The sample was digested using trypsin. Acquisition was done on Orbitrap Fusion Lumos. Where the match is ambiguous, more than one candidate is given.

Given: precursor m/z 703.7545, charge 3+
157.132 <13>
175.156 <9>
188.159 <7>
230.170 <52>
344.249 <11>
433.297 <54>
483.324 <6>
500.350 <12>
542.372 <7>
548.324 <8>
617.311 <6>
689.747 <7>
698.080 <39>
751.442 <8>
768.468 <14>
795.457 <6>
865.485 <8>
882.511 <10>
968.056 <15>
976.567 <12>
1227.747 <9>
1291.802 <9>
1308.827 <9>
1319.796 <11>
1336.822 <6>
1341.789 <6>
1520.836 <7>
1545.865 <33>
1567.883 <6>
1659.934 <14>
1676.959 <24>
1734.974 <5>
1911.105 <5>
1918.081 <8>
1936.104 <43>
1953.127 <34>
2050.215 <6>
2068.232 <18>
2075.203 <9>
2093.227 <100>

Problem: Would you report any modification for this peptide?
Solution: Yes, it carries a TMT 6/10/11-plex tag on the N-terminus, a TMT 6/10/11-plex tag on K7 and a TMT 6/10/11-plex tag on K12.

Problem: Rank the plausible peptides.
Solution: (+229.16)-RRPENPK(+229.16)PQDGK(+229.16)
P(correct): 99%
Other contenders: n/a

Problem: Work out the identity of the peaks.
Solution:
intact tag	230.170
y2	433.297
b2	542.372
y3	548.324
parent-NH3 3+	698.080
b4-NH3	751.442
b4	768.468
internal PENPK(+229.16)	795.457
b5-NH3	865.485
b5	882.511
y7	1227.747
a7	1308.827
b7-NH3	1319.796
b7	1336.822
y8	1341.789
y10	1567.883
b10-NH3	1659.934
b10	1676.959

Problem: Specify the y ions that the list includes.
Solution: y2, y3, y7, y8 and y10.

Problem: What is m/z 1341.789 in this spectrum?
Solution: Ion: y8. m/z: 1341.789. Corresponds to the last 8 residues (NPKPQDGK), charge 1+.

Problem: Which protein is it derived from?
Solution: Y-box-binding protein 1 (Ybx1, P62960), residues 288 to 299.